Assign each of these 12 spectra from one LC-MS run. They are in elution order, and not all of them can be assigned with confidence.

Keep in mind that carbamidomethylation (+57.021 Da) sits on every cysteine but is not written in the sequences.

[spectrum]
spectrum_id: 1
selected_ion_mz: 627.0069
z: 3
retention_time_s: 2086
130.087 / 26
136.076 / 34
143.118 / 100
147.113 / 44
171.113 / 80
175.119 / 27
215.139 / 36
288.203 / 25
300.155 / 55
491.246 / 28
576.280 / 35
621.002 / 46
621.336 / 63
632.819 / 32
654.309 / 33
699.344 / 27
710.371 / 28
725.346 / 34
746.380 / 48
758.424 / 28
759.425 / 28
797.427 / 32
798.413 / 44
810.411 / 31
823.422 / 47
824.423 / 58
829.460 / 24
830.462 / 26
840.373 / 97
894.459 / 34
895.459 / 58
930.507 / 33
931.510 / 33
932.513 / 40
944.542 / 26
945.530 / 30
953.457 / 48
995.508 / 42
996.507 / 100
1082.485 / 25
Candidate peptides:
#1 REVN[Deamidated]AQVHTDLLNQLK	very likely
#2 REVNAQ[Deamidated]VHTDLLNQLK	long shot
Intensity explained: 27% | From protein: ATP synthase subunit b (atpF, Q0K5M3) | Precursor neutral mass: 1877.999 Da
Peak assignments for the leading candidate:
ion	m/z
p-NH3+++	621.336
b(13)++	746.380
p-H2O+++	621.002
b(7)	798.413
y(1)	147.113
b(10)++	576.280
y(14)++	797.427
b(11)++	632.819
b(14)++	810.411
b(6)	699.344
y(8)	944.542
y(1)-NH3	130.087

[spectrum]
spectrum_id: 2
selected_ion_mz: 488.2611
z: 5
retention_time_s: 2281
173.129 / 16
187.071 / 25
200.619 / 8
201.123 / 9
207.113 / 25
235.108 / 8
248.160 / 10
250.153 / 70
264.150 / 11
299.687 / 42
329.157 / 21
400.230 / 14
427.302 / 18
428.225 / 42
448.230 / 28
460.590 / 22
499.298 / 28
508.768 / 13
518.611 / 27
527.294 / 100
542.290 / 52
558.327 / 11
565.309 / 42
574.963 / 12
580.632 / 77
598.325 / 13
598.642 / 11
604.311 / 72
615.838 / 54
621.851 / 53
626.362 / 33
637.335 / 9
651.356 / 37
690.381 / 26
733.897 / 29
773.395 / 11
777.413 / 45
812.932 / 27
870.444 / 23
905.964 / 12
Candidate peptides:
#1 GDRVVVADASSHILSRPIDWSR as its M+1 isotope	near certain
Intensity explained: 73% | From protein: Phosphoserine aminotransferase (serC, Q0KDI3) | Precursor neutral mass: 2436.269 Da (M+1 peak)
Peak assignments:
ion	m/z
b(5)	527.294
y(15)+++	580.632
y(16)+++	604.311
y(10)++	621.851
y(14)+++	542.290
y(13)++	777.413
y(9)++	565.309
b(4)	428.225
b(6)	626.362
y(12)++	733.897
y(3)	448.230
a(5)	499.298
y(14)++	812.932
y(13)+++	518.611
y(11)++	690.381
internal AD	187.071
y(15)++	870.444
y(11)+++	460.590
b(3)	329.157
internal LS-CO	173.129
a(4)	400.230
y(8)++	508.768
y(16)++	905.964
y(6)	773.395
b(5)++	264.150
y(17)+++	637.335
internal LS	201.123

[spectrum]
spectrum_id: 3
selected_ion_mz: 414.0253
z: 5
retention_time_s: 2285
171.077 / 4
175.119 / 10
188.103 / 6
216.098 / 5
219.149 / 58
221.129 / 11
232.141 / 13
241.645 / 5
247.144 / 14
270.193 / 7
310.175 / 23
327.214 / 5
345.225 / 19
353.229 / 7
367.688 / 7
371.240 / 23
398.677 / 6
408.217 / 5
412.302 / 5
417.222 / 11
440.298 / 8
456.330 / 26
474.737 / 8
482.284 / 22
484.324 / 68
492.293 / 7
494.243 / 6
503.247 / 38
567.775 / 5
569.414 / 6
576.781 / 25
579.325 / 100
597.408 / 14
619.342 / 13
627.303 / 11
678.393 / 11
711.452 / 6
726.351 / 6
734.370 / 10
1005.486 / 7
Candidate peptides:
#1 RLTLINTTFGDVDHHLGR as its M+1 isotope	near certain
Intensity explained: 64% | From protein: Acyl-CoA dehydrogenase (H16_A1068, Q0KCR2) | Precursor neutral mass: 2065.090 Da (M+1 peak)
Peak assignments:
ion	m/z
b(4)	484.324
y(9)++	503.247
a(4)	456.330
y(10)++	576.781
y(5)++	310.175
b(3)	371.240
y(4)	482.284
y(3)	345.225
b(5)	597.408
y(5)	619.342
y(2)	232.141
y(11)++	627.303
y(7)++	417.222
y(1)	175.119
y(6)	734.370
y(8)++	474.737
b(3)-H2O	353.229
y(6)++	367.688
y(9)	1005.486
b(2)	270.193
y(9)-H2O++	494.243
a(5)	569.414
internal NT-CO	188.103
b(6)	711.452
internal NT	216.098
y(4)++	241.645
y(10)-H2O++	567.775
y(7)-H2O++	408.217
y(3)-H2O	327.214

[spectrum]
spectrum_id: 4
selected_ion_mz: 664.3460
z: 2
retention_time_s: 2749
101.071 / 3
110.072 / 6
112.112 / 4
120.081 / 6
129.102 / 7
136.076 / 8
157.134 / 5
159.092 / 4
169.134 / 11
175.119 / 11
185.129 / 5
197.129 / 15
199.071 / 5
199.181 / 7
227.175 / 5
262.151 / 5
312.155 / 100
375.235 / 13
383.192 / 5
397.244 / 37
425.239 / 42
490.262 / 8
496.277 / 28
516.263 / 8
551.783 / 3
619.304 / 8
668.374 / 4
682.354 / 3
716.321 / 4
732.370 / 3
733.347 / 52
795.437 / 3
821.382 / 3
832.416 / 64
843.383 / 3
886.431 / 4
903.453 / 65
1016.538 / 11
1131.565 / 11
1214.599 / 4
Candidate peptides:
#1 [Delta:H(2)C(2)]-LGDLAVNEDLSR	very likely
Intensity explained: 85% | From protein: ATP-dependent protease ATPase subunit HslU (hslU, Q0KF69) | Precursor neutral mass: 1326.677 Da
Peak assignments:
ion	m/z
b(3)	312.155
y(8)	903.453
y(7)	832.416
y(6)	733.347
b(4)	425.239
a(4)	397.244
b(5)	496.277
b(2)	197.129
y(3)	375.235
y(1)	175.119
a(2)	169.134
y(10)	1131.565
y(9)	1016.538
y(4)	490.262
y(5)	619.304
internal LA-CO	157.134
internal LA	185.129
y(2)	262.151
y(6)-NH3	716.321
a(1)	112.112
y(8)-NH3	886.431

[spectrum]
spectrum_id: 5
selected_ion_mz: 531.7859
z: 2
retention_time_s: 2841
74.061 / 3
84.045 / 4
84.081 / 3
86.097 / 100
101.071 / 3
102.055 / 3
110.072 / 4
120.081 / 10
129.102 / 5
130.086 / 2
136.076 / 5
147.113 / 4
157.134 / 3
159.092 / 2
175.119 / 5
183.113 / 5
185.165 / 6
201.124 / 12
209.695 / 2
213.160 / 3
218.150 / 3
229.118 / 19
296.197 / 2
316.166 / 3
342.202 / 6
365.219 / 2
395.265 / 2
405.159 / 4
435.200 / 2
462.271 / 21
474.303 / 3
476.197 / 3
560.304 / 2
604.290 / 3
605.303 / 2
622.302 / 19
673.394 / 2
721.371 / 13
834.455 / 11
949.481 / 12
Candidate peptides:
#1 IDLVCPFAK	near certain
Intensity explained: 82% | From protein: ATP synthase subunit beta (atpD, Q0K5M7) | Precursor neutral mass: 1061.557 Da
Peak assignments:
ion	m/z
immonium L/I	86.097
y(4)	462.271
b(2)	229.118
y(5)	622.302
y(6)	721.371
a(2)	201.124
y(8)	949.481
y(7)	834.455
immonium F	120.081
internal LV-CO	185.165
b(3)	342.202
y(1)-H2O	129.102
y(1)	147.113
internal CPF	405.159
y(2)	218.150
internal CPFA	476.197
internal LV	213.160
internal PFA	316.166
immonium K-NH3	84.081
y(1)-NH3	130.086
y(3)	365.219

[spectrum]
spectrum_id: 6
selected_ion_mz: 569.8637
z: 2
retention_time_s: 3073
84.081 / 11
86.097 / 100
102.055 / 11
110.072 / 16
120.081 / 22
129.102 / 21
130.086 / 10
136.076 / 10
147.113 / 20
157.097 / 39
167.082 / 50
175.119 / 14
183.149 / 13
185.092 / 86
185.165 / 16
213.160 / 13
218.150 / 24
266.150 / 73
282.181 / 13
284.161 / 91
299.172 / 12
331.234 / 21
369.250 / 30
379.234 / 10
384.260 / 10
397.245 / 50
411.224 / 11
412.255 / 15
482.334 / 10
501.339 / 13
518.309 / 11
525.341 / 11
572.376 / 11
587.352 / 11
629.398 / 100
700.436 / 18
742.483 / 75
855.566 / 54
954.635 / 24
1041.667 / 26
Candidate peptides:
#1 PSVLLGAGLLAK	near certain
Intensity explained: 83% | From protein: Aconitate hydratase (acnA, Q0K8F1) | Precursor neutral mass: 1137.713 Da
Peak assignments:
ion	m/z
y(7)	629.398
immonium L/I	86.097
b(3)	284.161
b(2)	185.092
y(8)	742.483
b(3)-H2O	266.150
y(9)	855.566
b(4)	397.245
b(2)-H2O	167.082
a(2)	157.097
a(4)	369.250
y(11)	1041.667
y(2)	218.150
y(10)	954.635
y(3)	331.234
y(1)-H2O	129.102
y(1)	147.113
internal VL-CO	185.165
y(5)	501.339
internal VL	213.160
internal LGAG	299.172
immonium K-NH3	84.081
y(6)	572.376
b(4)-H2O	379.234
y(1)-NH3	130.086

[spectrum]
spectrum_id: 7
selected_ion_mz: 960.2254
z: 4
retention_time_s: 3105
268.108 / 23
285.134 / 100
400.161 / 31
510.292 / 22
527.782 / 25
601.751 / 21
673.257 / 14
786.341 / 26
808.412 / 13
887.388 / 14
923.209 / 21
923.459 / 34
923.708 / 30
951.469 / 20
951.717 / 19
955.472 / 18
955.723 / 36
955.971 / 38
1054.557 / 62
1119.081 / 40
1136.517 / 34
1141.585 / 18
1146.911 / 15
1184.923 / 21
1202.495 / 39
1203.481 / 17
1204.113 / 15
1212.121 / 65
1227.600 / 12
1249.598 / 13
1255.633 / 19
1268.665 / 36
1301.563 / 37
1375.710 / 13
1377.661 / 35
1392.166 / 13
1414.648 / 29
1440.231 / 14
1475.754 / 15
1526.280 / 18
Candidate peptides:
#1 FHDGSELTAEDVIWSLDRPATIQNSPGKFDVYTK as its M+1 isotope	very likely
Intensity explained: 82% | From protein: ABC transporter substrate-binding protein (H16_A3298, Q0K6J9) | Precursor neutral mass: 3836.872 Da (M+1 peak)
Peak assignments:
ion	m/z
b(2)	285.134
y(21)++	1212.121
y(9)	1054.557
y(20)++	1119.081
b(11)	1202.495
p-NH3++++ isotope	955.971
b(12)	1301.563
p-NH3++++	955.723
y(22)++	1268.665
y(33)++++ isotope	923.459
b(3)	400.161
y(33)++++ 2nd isotope	923.708
b(13)	1414.648
b(7)	786.341
y(9)++	527.782
y(4)	510.292
y(33)++++	923.209
b(11)++	601.751
y(32)+++	1184.923
y(11)	1255.633
p-H2O++++	955.472
y(10)	1141.585
y(27)++	1526.280
y(26)++	1475.754
y(25)++	1440.231
b(8)	887.388
b(6)	673.257
y(21)+++	808.412
b(25)++	1392.166
y(24)++	1375.710
b(22)++	1227.600

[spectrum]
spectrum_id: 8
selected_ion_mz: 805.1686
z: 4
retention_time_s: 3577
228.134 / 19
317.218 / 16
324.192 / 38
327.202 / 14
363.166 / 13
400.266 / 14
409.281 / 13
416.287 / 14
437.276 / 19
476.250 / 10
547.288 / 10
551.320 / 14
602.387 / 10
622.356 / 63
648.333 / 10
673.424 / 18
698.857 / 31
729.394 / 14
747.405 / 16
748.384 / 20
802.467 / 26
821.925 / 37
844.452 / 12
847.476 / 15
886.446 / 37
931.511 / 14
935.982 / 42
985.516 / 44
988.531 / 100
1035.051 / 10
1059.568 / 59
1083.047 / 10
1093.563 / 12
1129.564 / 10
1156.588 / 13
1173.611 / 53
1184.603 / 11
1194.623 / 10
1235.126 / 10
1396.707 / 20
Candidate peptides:
#1 FTNIASLPDSTVVVEFVTTTTEDGYKPRK as its M+2 isotope	near certain
Intensity explained: 41% | Precursor neutral mass: 3216.645 Da (M+2 peak)
Peak assignments:
ion	m/z
y(17)++	985.516
y(16)++	935.982
y(14)++	821.925
y(15)++	886.446
y(12)++	698.857
y(12)	1396.707
y(13)++	748.384
internal NI	228.134
b(7)	747.405
y(3)	400.266
b(7)-H2O	729.394
b(3)	363.166
y(9)	1093.563
b(8)	844.452
y(11)++	648.333
y(18)++	1035.051
y(22)++	1235.126
b(4)	476.250
b(5)	547.288

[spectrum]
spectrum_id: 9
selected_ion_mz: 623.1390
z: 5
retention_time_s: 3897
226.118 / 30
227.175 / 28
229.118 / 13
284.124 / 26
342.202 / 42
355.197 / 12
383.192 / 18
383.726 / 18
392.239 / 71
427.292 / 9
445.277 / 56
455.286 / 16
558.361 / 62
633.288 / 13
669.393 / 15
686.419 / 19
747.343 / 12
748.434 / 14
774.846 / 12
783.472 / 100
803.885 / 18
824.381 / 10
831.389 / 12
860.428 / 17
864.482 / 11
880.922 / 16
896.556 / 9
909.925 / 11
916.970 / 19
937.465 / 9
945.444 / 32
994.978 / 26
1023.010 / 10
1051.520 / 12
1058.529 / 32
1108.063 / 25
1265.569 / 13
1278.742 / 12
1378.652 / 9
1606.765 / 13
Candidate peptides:
#1 LIDILWDVQHEYGHIPDAVLPQLGAGLK as its M+1 isotope	very likely
Intensity explained: 72% | From protein: NAD-reducing hydrogenase HoxS subunit alpha (hoxF, P22317) | Precursor neutral mass: 3110.659 Da (M+1 peak)
Peak assignments:
ion	m/z
y(8)	783.472
y(8)++	392.239
y(6)	558.361
y(5)	445.277
b(3)	342.202
b(18)++	1058.529
internal PQ	226.118
b(2)	227.175
internal PDA	284.124
b(19)++	1108.063
b(15)++	916.970
y(7)	686.419
y(8)-NH3++	383.726
internal PDAV	383.192
b(14)++	860.428
b(4)	455.286
y(7)-NH3	669.393
internal ID	229.118
y(13)	1278.742
b(17)++	1023.010
a(4)	427.292
y(9)	896.556

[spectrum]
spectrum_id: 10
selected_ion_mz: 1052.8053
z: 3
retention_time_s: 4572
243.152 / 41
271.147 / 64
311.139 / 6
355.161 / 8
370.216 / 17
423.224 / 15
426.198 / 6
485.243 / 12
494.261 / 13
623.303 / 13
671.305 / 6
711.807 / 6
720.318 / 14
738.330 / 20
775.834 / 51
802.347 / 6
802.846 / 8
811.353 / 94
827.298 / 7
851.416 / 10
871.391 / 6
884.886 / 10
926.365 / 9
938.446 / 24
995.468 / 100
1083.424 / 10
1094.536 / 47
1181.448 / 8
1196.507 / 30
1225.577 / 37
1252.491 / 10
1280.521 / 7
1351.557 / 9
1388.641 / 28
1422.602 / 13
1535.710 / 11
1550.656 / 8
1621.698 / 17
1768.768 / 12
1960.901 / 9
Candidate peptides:
#1 [Delta:H(2)C(2)]-MLVDGECDHLPEQAFYMVGSIDEAFEK	likely
Precursor neutral mass: 3155.394 Da
Peak assignments:
ion	m/z
y(9)	995.468
b(14)++	811.353
b(2)	271.147
b(13)++	775.834
y(10)	1094.536
a(2)	243.152
y(11)	1225.577
b(10)	1196.507
y(12)	1388.641
y(8)	938.446
y(6)	738.330
b(14)	1621.698
b(3)	370.216
y(3)	423.224
y(6)-H2O	720.318
y(5)	623.303
y(4)	494.261
b(12)	1422.602
b(15)	1768.768
b(4)	485.243
y(13)	1535.710
y(7)	851.416
b(9)	1083.424
b(15)++	884.886
y(17)	1960.901
b(13)	1550.656
b(14)-NH3++	802.846
internal PEQ	355.161
b(12)++	711.807
b(14)-H2O++	802.347
internal PEQA	426.198
internal FY	311.139
b(6)	671.305

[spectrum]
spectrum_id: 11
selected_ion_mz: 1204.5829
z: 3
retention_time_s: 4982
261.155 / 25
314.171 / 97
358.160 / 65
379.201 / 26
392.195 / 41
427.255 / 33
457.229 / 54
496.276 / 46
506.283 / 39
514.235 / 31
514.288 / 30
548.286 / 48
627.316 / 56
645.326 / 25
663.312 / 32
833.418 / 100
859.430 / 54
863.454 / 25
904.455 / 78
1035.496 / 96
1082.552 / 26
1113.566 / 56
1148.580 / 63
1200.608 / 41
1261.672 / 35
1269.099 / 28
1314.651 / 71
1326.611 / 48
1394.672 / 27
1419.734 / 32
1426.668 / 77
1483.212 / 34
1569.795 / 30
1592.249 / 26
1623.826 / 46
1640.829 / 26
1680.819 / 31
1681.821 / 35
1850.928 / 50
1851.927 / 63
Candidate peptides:
#1 DVVLSMISLDYDDTLM[Oxidation]AAAGHQAEAILEEIMTK as its M+2 isotope	very likely
Intensity explained: 34% | From protein: Uptake hydrogenase small subunit (hoxK, P31892) | Precursor neutral mass: 3610.727 Da (M+2 peak)
Peak assignments:
ion	m/z
b(3)	314.171
y(26)++	1426.668
b(6)-H2O	627.316
y(24)++	1326.611
b(5)-H2O	496.276
y(27)++	1483.212
b(4)	427.255
y(14)	1569.795
b(5)	514.288
y(23)++	1269.099
y(26)-CH4SO++	1394.672
y(29)++	1592.249
y(15)	1640.829
y(3)	379.201
b(6)	645.326
y(7)	863.454

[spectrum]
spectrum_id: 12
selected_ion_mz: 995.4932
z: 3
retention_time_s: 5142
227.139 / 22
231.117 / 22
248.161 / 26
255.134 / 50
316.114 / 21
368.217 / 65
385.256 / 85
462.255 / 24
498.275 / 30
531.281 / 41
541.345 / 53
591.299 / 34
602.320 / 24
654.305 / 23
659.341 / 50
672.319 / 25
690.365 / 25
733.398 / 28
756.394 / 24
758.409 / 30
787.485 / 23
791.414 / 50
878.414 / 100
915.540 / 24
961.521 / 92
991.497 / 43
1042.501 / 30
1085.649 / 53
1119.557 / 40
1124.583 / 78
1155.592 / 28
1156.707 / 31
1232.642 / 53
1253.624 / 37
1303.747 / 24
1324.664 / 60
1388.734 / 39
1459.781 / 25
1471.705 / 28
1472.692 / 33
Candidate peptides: no confident match
Precursor neutral mass: 2983.458 Da

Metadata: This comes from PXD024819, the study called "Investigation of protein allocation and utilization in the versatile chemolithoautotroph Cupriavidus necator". Taxonomy: Cupriavidus necator H16. The sample: strain: H16 (DSM 428); genome: GCA_000009285.2; material: whole cells; setting: chemostat steady state; medium: minimal medium, ammonium limitation (fructose carbon source); dilution rate: 0.20 per hour. The peptides result from digestion with trypsin. Instrument: Q Exactive HF, HCD.